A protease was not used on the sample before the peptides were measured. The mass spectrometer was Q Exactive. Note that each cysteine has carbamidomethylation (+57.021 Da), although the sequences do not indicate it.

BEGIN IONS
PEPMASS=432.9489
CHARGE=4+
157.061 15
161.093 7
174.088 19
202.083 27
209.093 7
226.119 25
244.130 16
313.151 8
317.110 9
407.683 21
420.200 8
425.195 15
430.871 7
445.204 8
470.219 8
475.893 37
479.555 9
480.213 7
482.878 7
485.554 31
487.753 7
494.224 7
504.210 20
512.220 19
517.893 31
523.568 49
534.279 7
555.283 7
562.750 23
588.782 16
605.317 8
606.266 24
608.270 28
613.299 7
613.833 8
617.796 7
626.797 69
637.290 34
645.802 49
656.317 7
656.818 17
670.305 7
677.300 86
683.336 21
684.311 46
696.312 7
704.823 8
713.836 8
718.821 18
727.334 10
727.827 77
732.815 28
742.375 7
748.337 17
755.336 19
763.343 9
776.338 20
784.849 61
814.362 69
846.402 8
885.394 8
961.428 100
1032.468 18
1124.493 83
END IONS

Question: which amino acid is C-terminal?
A, that is, alanine.

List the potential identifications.
1. NSDKYFHARGNYDAA	0.99

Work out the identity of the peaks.
m/z 161.093: y2
m/z 174.088: a2
m/z 202.083: b2
m/z 317.110: b3
m/z 430.871: b11³⁺
m/z 445.204: b4
m/z 494.224: internal SDKY
m/z 523.568: b13³⁺
m/z 588.782: b10²⁺
m/z 608.270: b5
m/z 637.290: b11-NH3²⁺
m/z 645.802: b11²⁺
m/z 718.821: b12-NH3²⁺
m/z 727.334: b12²⁺
m/z 748.337: y7-H2O
m/z 755.336: b6
m/z 776.338: b13-NH3²⁺
m/z 784.849: b13²⁺